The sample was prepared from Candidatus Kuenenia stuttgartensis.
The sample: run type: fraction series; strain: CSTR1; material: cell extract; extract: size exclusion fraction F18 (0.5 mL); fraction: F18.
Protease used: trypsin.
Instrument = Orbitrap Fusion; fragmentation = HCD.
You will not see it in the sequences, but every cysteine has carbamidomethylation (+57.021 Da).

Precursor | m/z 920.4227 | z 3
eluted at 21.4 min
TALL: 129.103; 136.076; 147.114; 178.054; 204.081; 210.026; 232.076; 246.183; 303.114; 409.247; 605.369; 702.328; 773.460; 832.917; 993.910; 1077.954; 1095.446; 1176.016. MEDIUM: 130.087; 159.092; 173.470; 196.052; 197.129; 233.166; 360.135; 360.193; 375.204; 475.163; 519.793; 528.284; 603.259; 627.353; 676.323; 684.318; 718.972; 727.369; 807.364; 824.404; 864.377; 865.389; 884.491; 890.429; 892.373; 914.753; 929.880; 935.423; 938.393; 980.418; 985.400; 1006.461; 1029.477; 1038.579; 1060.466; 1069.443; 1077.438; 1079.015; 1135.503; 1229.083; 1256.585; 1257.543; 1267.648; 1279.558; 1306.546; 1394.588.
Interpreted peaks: 147.11 (y1+ +K), 246.18 (y2+ +V), 409.25 (y3+ +Y), 605.37 (y5+ +PV), 773.46 (y7+ +PA), 1038.58 (y9+ +HQ), 519.79 (y9++), 1267.65 (y11+ +ND), 727.37 (y12++ +W), 832.92 (y14++ +PN), 890.43 (y15++ +D), 1029.48 (y17++ +YD), 1079.02 (y18++ +V), 1229.08 (y21++ +GDK), 232.08 (b2+ +CA), 303.11 (b3+ +A), 360.14 (b4+ +G), 475.16 (b5+ +D), 603.26 (b6+ +K), 702.33 (b7+ +V), 865.39 (b8+ +Y), 980.42 (b9+ +D), 1095.45 (b10+ +D), 1306.55 (b12+ +PN), 929.88 (b16++), 993.91 (b17++ +Q), 1077.95 (b19++ +PA), 1176.02 (b21++ +PV), 1257.54 (b22++ +Y), 129.10 (y1-H2O+), 130.09 (y1-NH3+), 884.49 (y8-NH3+), 824.40 (y14-NH3++), 684.32 (b7-H2O+), 1077.44 (b10-H2O+), 985.40 (b17-NH3++), 1069.44 (b19-NH3++), 204.08 (a2+), 914.75 (precursor-NH3+++), 197.13 (internal-PV), 360.19 (internal-PVY), 528.28 (internal-PAPVY), 627.35 (internal-PAPVYV), 136.08 (imm. Y), 159.09 (imm. W)
Possible peptides: {"CAAGDKVYDDPNWNDHQPAPVYVK": "secure"}
Elemental formula: C122H175N33O39S; Error: +0.6 ppm; Explained intensity: 80%; Cleavages seen: 18 of 23; From protein: Hydrazine synthase subunit alpha (kuste2861, Q1Q0T2); Precursor neutral mass: 2758.246 Da; Order not fixed by the main ion series: C1-A2, P11-N12, N14-D15, P18-A19, P20-V21